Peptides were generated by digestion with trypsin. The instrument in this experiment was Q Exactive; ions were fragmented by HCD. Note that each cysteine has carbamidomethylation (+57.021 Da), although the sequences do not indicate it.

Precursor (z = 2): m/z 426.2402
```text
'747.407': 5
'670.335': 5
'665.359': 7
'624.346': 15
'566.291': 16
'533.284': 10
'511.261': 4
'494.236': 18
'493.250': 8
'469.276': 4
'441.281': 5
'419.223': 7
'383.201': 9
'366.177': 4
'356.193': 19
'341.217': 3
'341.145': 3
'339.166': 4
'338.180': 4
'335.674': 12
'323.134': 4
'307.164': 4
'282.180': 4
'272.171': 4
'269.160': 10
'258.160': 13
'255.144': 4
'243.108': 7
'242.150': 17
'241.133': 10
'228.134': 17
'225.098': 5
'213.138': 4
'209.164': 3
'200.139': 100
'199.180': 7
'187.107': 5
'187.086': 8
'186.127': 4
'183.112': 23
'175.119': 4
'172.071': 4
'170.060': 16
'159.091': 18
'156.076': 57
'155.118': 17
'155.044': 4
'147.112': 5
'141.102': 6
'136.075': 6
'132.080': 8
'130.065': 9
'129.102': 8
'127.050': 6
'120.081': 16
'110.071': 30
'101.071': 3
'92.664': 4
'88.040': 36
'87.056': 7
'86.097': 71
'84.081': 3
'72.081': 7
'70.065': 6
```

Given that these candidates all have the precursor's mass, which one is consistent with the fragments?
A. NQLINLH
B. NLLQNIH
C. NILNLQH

B: NLLQNIH. The counts of b and y ions that match are 6 for A, 8 for B and 5 for C.

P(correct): 0.99
Labelled peaks:
mz,ion
86.097,immonium L/I
87.056,a1
101.071,immonium Q
110.071,immonium H
156.076,y1
200.139,a2
228.134,b2
242.150,internal LQ
243.108,internal QN
269.160,y2
341.217,b3
356.193,internal LQN
366.177,y3-NH3
383.201,y3
441.281,a4
469.276,b4
493.250,y4-H2O
494.236,y4-NH3
511.261,y4
566.291,b5-NH3
624.346,y5